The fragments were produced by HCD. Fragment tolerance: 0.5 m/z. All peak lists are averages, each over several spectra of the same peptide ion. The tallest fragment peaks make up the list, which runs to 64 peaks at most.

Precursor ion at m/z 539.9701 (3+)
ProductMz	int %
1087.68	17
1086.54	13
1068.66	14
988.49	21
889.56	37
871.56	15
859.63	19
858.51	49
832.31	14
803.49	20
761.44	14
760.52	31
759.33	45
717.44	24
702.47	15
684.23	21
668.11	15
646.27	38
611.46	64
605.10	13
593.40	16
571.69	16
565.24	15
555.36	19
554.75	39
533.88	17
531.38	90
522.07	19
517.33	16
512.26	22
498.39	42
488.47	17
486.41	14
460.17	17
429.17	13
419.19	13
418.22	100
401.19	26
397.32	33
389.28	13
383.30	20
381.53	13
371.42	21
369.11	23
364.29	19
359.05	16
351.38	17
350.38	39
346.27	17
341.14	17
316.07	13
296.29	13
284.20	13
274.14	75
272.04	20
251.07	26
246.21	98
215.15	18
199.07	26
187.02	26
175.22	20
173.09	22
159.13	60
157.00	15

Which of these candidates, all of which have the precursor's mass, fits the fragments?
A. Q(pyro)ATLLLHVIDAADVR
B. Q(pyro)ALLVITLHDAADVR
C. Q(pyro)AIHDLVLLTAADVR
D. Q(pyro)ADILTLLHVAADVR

The answer is Q(pyro)ATLLLHVIDAADVR, option A. Compare the matched b and y ions: 17 for A, 11 for B, 10 for C and 8 for D.

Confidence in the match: firm, 99%
Labelled peaks: 175.22 -> y1 | 274.14 -> y2 | 284.20 -> b3 | 389.28 -> y3 | 397.32 -> b4 | 460.17 -> y4 | 498.39 -> y9^2 | 531.38 -> y5 | 554.75 -> y10^2 | 611.46 -> y11^2 | 646.27 -> y6 | 668.11 -> y12^2 | 759.33 -> y7 | 858.51 -> y8 | 1087.68 -> b10